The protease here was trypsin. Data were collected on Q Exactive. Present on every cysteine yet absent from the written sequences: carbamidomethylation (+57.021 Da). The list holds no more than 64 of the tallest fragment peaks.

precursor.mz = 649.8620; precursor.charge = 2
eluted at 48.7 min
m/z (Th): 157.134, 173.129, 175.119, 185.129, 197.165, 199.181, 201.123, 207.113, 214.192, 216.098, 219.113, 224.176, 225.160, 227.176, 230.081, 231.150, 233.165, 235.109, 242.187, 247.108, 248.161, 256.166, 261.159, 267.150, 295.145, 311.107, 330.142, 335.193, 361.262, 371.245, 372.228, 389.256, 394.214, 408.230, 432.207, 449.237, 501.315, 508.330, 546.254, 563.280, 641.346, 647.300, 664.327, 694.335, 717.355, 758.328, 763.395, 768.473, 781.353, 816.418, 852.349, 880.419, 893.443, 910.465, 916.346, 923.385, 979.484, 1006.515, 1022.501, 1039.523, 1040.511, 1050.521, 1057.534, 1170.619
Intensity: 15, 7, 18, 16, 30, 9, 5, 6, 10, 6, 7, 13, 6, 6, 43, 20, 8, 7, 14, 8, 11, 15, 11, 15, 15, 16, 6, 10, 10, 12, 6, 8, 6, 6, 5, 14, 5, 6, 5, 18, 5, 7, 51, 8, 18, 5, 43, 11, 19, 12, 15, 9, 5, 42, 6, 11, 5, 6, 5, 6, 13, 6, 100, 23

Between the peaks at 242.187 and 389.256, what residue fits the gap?
Gap of 147.069 observed, consistent with residue mass 147.068 for phenylalanine (F).

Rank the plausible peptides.
KIFFVTNNSTK (0.99)

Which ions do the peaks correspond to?
y2 at 248.161, y3 at 335.193, y4 at 449.237, y5 at 563.280, y6 at 664.327, y7 at 763.395, y8 at 910.465, y9 at 1057.534, y10 at 1170.619, b2 at 242.187, b3 at 389.256, y4-17 at 432.207, y5-17 at 546.254, y6-17 at 647.300, y8-17 at 893.443, y9-18 at 1039.523, y9-17 at 1040.511, b2-18 at 224.176, b2-17 at 225.160, b3-18 at 371.245, b3-17 at 372.228, a2 at 214.192, a3 at 361.262, precursor-17^2 at 641.346, internal VT-28 at 173.129, internal VT at 201.123, internal TN at 216.098, internal IF-28 at 233.165, internal IF at 261.159, internal FF-28 at 267.150, internal FF at 295.145, internal TNN at 330.142, internal FFV at 394.214, internal IFF at 408.230

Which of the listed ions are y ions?
y2, y3, y4, y5, y6, y7, y8, y9 and y10.

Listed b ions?
b2 and b3.

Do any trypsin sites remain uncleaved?
Count: 1. Location: after K1.